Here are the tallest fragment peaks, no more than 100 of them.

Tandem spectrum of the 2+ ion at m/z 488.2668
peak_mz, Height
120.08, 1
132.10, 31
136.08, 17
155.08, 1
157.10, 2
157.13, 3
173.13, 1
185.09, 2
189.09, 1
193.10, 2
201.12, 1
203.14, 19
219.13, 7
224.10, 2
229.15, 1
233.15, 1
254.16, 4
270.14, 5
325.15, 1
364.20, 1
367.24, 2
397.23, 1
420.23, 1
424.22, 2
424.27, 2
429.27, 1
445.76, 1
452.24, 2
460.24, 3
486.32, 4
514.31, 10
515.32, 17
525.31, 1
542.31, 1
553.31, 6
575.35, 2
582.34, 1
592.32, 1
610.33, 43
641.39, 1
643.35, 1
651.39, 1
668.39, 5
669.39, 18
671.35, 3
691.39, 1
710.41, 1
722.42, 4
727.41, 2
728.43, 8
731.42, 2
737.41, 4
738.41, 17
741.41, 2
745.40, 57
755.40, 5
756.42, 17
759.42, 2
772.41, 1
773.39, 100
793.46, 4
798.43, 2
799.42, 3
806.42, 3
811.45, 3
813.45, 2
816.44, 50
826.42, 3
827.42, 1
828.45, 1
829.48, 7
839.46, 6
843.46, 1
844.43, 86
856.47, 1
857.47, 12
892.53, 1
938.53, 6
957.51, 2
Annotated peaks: {"773.39": "b7", "844.43": "b8", "745.40": "a7", "816.44": "a8", "610.33": "b6", "132.10": "y1", "203.14": "y2", "136.08": "imm. Y", "553.31": "b5", "254.16": "b2", "826.42": "b8-H2O", "424.27": "b4", "155.08": "int. PG", "525.31": "a5", "582.34": "a6", "592.32": "b6-H2O"}
Sequence: RPGLEGYAL [confident, 98%]
Mods: none | Formula: C44H70N12O13 | Monoisotopic mass: 974.5185 Da | Precursor error: +0.5 ppm | Matched intensity: 65% | Cleavages seen: 6 of 8 | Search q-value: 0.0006 | Protein match: DNA replication licensing factor MCM5 (MCM5, P33992) | Residues: 185-193 | Protein's organism: Homo sapiens | Measured neutral mass: 974.519 Da | Order not shown by the fragments: R1-P2, G3-L4
Probably mixed in: RPLFPGSTV [z=2] - y2 219.13, b3 367.24, y5 460.24, b4 514.31, b6 668.39, b8 856.47

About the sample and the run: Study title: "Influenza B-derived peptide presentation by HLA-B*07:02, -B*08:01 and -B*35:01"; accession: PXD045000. The sample was obtained from Homo sapiens. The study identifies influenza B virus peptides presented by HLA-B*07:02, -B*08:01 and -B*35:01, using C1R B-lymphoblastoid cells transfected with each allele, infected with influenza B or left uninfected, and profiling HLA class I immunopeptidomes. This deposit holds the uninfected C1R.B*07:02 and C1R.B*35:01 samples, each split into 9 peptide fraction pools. Experimental condition: strain: C1R.B*07:02; material: B-lymphoblastoid cells; genotype: transfected with HLA-B*07:02; treatment: uninfected; extract: HLA class I peptides immunopurified with W6/32 antibody; fraction: pool 8. The peptides went into the measurement without being digested by a protease. These spectra were measured on Q Exactive.